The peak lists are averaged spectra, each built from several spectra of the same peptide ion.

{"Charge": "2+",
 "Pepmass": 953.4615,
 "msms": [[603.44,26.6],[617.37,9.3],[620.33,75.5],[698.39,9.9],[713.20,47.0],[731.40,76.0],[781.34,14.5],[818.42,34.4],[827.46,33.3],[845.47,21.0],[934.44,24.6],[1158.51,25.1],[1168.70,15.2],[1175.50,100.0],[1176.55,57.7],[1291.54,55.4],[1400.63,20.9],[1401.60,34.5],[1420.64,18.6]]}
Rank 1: LGGM[+15.9949]IQDLINNTNMNNK (confidence 60%); else anything else (confidence 40%)
Marked peaks: 620.33 is y5+, 1175.50 is y10+, 731.40 is b7+, 1400.63 is b13+, 603.44 is y5-NH3+, 1158.51 is y10-NH3+, 713.20 is b7-H2O+, 827.46 is b8-NH3+, 1168.70 is b11-NH3+, 1176.55 is y10+ isotope

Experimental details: In terms of species, the sample is from Plasmodium falciparum. These are CID spectra. Fragments were measured at unit resolution, so match them within 0.5 m/z.